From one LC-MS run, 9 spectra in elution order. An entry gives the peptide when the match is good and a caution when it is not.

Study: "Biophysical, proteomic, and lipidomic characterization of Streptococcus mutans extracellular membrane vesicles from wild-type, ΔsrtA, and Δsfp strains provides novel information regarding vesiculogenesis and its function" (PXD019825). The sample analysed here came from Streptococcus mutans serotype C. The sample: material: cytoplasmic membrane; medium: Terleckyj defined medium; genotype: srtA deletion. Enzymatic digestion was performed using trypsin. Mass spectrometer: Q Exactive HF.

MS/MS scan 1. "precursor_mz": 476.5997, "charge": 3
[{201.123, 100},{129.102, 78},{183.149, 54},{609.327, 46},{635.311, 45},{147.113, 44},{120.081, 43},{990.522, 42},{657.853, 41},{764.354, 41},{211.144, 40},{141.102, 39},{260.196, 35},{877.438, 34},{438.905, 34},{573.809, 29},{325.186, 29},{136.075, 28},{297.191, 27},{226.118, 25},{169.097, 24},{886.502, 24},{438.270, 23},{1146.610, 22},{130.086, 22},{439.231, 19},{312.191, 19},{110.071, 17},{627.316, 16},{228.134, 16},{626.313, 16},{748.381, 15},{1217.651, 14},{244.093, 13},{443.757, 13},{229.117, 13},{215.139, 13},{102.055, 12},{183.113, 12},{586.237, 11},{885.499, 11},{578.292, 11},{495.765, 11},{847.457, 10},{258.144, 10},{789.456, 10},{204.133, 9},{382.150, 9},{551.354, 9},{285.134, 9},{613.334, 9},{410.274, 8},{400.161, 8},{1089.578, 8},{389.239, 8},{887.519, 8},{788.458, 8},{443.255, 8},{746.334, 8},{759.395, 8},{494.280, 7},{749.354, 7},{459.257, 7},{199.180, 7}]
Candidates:
1) IPAGVLLEGPPGTGK plus a sodium ion in place of a proton (+21.982 Da), site not determined, fairly confident, 90%
Taxon: Streptococcus mutans
Fragment matches:
- 129.10: y1-H2O
- 130.09: y1-NH3
- 147.11: y1
- 183.15: a2
- 204.13: y2
- 211.14: b2
- 226.12: internal-PAG
- 228.13: internal-AGV
- 325.19: internal-PAGV
- 410.27: a5
- 438.27: b5
- 438.91: y14+++
- 459.26: y5
- 495.77: y10++
- 551.35: b6
- 573.81: y12++
- 609.33: y13++
- 613.33: y7
- 657.85: y14++
- 764.35: y8
- 877.44: y9
- 990.52: y10
- 1146.61: y12
- 1217.65: y13

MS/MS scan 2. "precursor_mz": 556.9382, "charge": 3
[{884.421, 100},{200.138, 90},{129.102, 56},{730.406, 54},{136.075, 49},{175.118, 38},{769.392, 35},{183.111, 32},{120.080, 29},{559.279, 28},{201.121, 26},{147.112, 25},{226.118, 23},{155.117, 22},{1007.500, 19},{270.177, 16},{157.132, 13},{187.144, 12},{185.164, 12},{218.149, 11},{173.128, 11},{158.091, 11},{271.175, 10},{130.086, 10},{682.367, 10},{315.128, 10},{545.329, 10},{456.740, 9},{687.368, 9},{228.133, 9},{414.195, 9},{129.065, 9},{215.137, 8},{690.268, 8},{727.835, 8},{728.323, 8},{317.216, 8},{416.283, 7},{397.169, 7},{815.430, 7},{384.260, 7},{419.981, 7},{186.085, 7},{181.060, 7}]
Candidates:
1) SQTFDEMVGQEVVAK picked at isotope +1, fairly confident, 90%
Molecular formula: C71H114N18O26S; Taxon: Streptococcus mutans
Fragment matches:
- 120.08: immonium F
- 129.10: y1-H2O
- 130.09: y1-NH3
- 147.11: y1
- 200.14: y2-H2O
- 201.12: y2-NH3
- 218.15: y2
- 315.13: internal-GQE
- 317.22: y3
- 414.20: internal-VGQE
- 416.28: y4
- 545.33: y5
- 690.27: b6-H2O
- 730.41: y7

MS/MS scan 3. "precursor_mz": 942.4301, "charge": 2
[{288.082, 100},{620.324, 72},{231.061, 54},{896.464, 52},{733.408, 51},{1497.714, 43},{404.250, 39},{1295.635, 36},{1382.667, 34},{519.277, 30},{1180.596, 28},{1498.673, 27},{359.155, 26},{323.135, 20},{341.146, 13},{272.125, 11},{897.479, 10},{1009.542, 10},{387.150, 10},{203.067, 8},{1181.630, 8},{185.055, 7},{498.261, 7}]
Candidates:
1) DDGVDSN[Deamidated]GNLYITDGSLK, fairly confident, 85%
2) DDGVDSNGN[Deamidated]LYITDGSLK, doubtful, 10%
Positional isomers that this scan does not fully resolve.
Molecular formula: C78H122N20O34; Taxon: Streptococcus mutans
Fragment matches (best match):
- 203.07: a2
- 231.06: b2
- 272.13: internal-DGV
- 288.08: b3
- 359.16: a4
- 387.15: b4
- 404.25: y4
- 519.28: y5
- 620.32: y6
- 733.41: y7
- 896.46: y8
- 1009.54: y9
- 1295.64: y12
- 1382.67: y13
- 1497.71: y14

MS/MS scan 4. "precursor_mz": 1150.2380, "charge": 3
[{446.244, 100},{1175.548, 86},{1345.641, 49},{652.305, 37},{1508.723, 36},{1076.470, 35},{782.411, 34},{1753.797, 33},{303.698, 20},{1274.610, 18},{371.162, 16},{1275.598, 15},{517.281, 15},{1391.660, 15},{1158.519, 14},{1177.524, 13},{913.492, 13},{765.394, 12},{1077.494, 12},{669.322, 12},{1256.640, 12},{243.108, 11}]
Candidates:
1) QNQLNAIAKGDEVVTIGGMYAVVDEVDNDNKK picked at isotope +1, fairly confident, 90%
Molecular formula: C146H239N41O53S; Taxon: Streptococcus mutans
Fragment matches:
- 243.11: b2
- 371.16: b3
- 652.31: b6-NH3
- 669.32: b6
- 765.39: b7-NH3
- 782.41: b7
- 1076.47: y9
- 1158.52: y10-NH3
- 1175.55: y10
- 1274.61: y11
- 1345.64: y12
- 1508.72: y13
- 1753.80: y16

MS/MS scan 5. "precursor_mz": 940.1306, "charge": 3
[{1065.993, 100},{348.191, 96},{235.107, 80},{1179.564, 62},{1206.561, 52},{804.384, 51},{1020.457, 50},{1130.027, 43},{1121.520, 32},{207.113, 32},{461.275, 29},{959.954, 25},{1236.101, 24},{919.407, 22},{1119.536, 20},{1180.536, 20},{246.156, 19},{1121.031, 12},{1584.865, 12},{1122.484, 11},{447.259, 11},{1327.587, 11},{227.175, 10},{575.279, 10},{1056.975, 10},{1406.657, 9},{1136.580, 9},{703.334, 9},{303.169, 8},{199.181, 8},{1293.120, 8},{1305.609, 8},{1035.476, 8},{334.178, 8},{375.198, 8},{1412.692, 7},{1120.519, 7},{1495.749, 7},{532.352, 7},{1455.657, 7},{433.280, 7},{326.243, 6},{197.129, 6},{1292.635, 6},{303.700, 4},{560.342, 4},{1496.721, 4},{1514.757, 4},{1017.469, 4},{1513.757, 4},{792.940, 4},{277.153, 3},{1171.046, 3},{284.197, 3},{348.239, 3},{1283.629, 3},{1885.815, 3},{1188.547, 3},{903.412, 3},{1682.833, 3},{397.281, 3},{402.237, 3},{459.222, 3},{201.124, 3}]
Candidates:
1) AYLLVQPDLTFETVSVTDTQAEEAR, carrying a sodium ion in place of a proton (+21.982 Da) at an undetermined site, fairly confident, 90%
Taxon: Streptococcus mutans
Fragment matches:
- 199.18: internal-LL-CO
- 201.12: internal-TV
- 207.11: a2
- 227.18: internal-LL
- 235.11: b2
- 246.16: y2
- 277.15: internal-YL
- 326.24: internal-LLV
- 348.19: b3
- 375.20: y3
- 433.28: a4
- 461.28: b4
- 532.35: a5
- 560.34: b5
- 575.28: y5
- 703.33: y6
- 804.38: y7
- 903.41: y16++
- 919.41: y8
- 959.95: y17++
- 1017.47: y18++
- 1020.46: y9
- 1056.98: y19-H2O++
- 1065.99: y19++
- 1119.54: y10
- 1121.03: y20-H2O++
- 1121.52: y20-NH3++
- 1130.03: y20++
- 1171.05: y21-NH3++
- 1179.56: y21++
- 1188.55: y11-H2O
- 1206.56: y11
- 1236.10: y22++
- 1283.63: y23-H2O++
- 1292.64: y23++
- 1406.66: y13
- 1412.69: b12
- 1495.75: b13-H2O
- 1496.72: b13-NH3
- 1513.76: b13
- 1514.76: b13 iso1
- 1682.83: b15-NH3

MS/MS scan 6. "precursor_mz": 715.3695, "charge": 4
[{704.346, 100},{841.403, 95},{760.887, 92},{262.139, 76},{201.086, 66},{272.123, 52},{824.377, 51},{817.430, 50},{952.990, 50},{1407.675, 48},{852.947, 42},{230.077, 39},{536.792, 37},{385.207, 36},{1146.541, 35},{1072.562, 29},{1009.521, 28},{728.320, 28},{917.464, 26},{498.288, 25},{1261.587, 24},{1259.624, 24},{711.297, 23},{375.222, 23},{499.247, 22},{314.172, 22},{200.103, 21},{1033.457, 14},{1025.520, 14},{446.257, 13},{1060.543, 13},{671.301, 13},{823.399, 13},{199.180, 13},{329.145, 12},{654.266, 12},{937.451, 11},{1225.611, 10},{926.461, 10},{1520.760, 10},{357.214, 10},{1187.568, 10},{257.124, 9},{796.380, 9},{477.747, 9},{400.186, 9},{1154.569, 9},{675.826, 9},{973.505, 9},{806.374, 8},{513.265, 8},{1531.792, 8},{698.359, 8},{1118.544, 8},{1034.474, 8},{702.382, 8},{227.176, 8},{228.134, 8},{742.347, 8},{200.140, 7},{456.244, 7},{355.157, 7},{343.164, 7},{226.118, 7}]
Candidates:
1) AVDNVN[Deamidated]NIIAEALIGYDVRDQQAIDK, tentative, 50%
2) AVDNVNN[Deamidated]IIAEALIGYDVRDQQAIDK, tentative, 45%
Positional isomers that this scan does not fully resolve.
Taxon: Streptococcus mutans
Fragment matches (best match):
- 199.18: internal-II-CO
- 200.10: internal-QA
- 200.14: internal-NI-CO
- 201.09: internal-AE
- 227.18: internal-II
- 228.13: internal-NI
- 230.08: internal-DN
- 257.12: internal-QQ
- 262.14: y2
- 272.12: internal-AEA
- 314.17: internal-IAE
- 329.15: internal-VDN
- 357.21: y3-H2O
- 375.22: y3
- 385.21: internal-IAEA
- 400.19: b4
- 446.26: y4
- 456.24: internal-N[Deamidated]NII
- 499.25: b5
- 536.79: y9++
- 675.83: y11++
- 702.38: y6
- 704.35: y12++
- 711.30: b7-NH3
- 728.32: b7
- 760.89: y13++
- 817.43: y14++
- 823.40: b8-H2O
- 824.38: b8-NH3
- 841.40: b8
- 852.95: y15++
- 917.46: y16++
- 937.45: b9-NH3
- 952.99: y17++
- 973.51: y8
- 1009.52: y18++
- 1025.52: b10
- 1072.56: y9
- 1154.57: b11
- 1225.61: b12
- 1407.68: y12
- 1520.76: y13

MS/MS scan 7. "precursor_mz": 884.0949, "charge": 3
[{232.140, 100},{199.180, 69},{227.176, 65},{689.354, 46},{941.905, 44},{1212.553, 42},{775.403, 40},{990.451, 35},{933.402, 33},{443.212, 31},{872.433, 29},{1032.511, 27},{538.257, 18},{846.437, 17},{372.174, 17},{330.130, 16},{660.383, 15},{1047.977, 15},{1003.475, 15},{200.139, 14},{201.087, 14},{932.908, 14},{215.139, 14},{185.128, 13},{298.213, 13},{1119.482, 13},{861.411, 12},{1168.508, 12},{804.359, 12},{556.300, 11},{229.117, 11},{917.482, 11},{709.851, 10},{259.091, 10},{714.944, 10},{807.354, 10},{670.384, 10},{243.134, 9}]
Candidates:
1) ILAEELVPGDVMLIEEGDAISADGR plus a potassium ion in place of a proton (+37.956 Da), site not determined, tentative, 40%
Fragment matches:
- 185.13: internal-LA
- 199.18: a2
- 201.09: internal-AE
- 215.14: internal-EL-CO
- 227.18: b2
- 232.14: y2
- 243.13: internal-EL
- 259.09: internal-EE
- 298.21: b3
- 330.13: internal-AEE
- 372.17: internal-EEL
- 443.21: internal-LAEE
- 556.30: b5
- 689.35: y7
- 861.41: y9
- 932.91: y18-H2O++
- 933.40: y18-NH3++
- 941.91: y18++
- 990.45: y10
- 1047.98: y20++
- 1119.48: y11
- 1168.51: y22-NH3++
- 1212.55: y23++

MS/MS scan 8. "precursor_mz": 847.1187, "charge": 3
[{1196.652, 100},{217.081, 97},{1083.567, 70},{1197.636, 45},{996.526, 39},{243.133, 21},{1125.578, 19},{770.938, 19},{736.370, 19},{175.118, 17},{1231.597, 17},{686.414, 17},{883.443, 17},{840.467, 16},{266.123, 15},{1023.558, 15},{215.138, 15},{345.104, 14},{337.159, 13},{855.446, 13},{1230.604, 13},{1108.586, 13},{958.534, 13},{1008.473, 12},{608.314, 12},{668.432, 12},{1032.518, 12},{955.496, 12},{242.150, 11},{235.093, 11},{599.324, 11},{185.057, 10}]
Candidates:
1) IKIAELGN[Deamidated]DAGIIGAASLAHQFLES, fairly confident, 85%
Molecular formula: C113H183N29O37; Taxon: Streptococcus mutans
Fragment matches:
- 215.14: internal-EL-CO
- 217.08: y2-H2O
- 235.09: y2
- 242.15: internal-AGI
- 243.13: internal-EL
- 266.12: internal-HQ
- 337.16: internal-AHQ
- 668.43: b6
- 840.47: b8
- 955.50: b9
- 1083.57: b11
- 1196.65: b12
- 1230.60: y12
- 1231.60: y12 iso1

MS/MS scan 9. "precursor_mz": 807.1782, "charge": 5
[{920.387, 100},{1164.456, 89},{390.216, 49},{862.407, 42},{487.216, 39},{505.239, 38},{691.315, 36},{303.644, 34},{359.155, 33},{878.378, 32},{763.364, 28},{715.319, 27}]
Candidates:
1) SAAEQIDYIEELVNKYPIITIEDAM[Oxidation]DENDWDGWK picked at isotope +2, leaning, 80%
2) SAAEQIDYIEELVN[Deamidated]KYPIITIEDAM[Oxidation]DENDWDGWK picked at isotope +1, doubtful, 5%
A deamidated peptide is hard to tell from a heavier isotope of the unmodified one.
Taxon: Streptococcus mutans
Fragment matches (best match):
- 359.16: b4
- 390.22: y3
- 487.22: b5
- 505.24: y4
- 691.32: y5
- 715.32: b7
- 878.38: b8
- 920.39: y7
- 1164.46: y9